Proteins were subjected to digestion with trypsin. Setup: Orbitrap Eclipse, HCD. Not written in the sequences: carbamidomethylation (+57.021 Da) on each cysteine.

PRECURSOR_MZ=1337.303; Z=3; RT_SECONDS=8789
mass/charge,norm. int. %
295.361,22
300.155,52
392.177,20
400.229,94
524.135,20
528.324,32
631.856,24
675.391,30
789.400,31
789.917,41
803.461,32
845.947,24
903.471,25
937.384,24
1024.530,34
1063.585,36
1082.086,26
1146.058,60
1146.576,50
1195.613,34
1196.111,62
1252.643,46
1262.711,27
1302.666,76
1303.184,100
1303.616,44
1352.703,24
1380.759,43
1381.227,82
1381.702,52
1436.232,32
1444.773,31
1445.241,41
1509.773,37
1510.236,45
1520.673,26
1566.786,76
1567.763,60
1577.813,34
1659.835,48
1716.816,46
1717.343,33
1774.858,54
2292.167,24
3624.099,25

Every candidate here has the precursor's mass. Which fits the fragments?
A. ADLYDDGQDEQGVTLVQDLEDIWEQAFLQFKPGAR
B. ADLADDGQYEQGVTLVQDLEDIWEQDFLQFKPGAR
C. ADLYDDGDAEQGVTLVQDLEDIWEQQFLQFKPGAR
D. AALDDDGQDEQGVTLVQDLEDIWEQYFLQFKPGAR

A, peptide ADLYDDGQDEQGVTLVQDLEDIWEQAFLQFKPGAR.

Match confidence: 0.99
Peak identities: 400.229 = y4, 528.324 = y5, 675.391 = y6, 803.461 = y7, 1063.585 = y9, 1262.711 = y11, 631.856 = y11^2, 1577.813 = y13, 789.400 = y13^2, 845.947 = y14^2, 903.471 = y15^2, 1024.530 = y17^2, 1146.058 = y19^2, 1195.613 = y20^2, 1302.666 = y22^2, 1444.773 = y25^2, 1566.786 = y27^2, 1716.816 = y30^2, 300.155 = b3, 1436.232 = y25-NH3^2, 392.177 = int(DLY), 1196.111 = y20^2 M+1